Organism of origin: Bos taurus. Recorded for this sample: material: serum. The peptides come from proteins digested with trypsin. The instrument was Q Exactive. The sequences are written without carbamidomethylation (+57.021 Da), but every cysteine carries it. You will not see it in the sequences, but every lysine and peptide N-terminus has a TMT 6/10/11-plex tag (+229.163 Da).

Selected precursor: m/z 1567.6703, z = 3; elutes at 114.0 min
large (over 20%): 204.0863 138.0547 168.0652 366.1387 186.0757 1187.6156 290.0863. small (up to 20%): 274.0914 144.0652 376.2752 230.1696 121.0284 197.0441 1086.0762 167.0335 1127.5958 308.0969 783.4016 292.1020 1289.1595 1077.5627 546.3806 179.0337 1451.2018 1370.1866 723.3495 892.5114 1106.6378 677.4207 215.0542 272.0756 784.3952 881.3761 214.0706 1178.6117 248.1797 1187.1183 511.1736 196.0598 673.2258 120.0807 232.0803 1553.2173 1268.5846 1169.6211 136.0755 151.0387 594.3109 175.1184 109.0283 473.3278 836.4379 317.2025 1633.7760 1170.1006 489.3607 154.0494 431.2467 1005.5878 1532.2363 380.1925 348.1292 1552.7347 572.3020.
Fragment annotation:
m/z 376.28: y1 +K
m/z 489.36: y2 +I
m/z 546.38: y3 +G
m/z 677.42: y4 +M
m/z 892.51: y6 +SQ
m/z 1005.59: y7 +L
m/z 1106.64: y8 +T
m/z 317.20: b1 +S
m/z 431.25: b2 +N
m/z 594.31: b3 +Y
m/z 723.35: b4 +E
m/z 836.44: b5 +L
m/z 138.05: ox HexNAc fragment
m/z 144.07: ox HexNAc fragment
m/z 168.07: ox HexNAc-2H2O
m/z 186.08: ox HexNAc-H2O
m/z 204.09: ox HexNAc
m/z 274.09: ox NeuAc-H2O
m/z 290.09: ox NeuGc-H2O
m/z 292.10: ox NeuAc
m/z 308.10: ox NeuGc
m/z 366.14: ox HexHexNAc
m/z 1086.08: Y0^2+
m/z 1187.62: Y1^2+
m/z 1289.16: Y2^2+
m/z 1370.19: Y3^2+
m/z 1451.20: Y4^2+
m/z 1532.24: Y5^2+
m/z 136.08: immonium Y
m/z 230.17: cleaved tag
Candidate sequences: {"SNYELN(+2527.86)DTLSQMGIK via the M+2 peak": 0.90}
Modified residues: an N-glycan of composition HexNAc4Hex5NeuAc1NeuGc2 on N6 | Intensity explained: 84% | Bond coverage: 12 of 14 | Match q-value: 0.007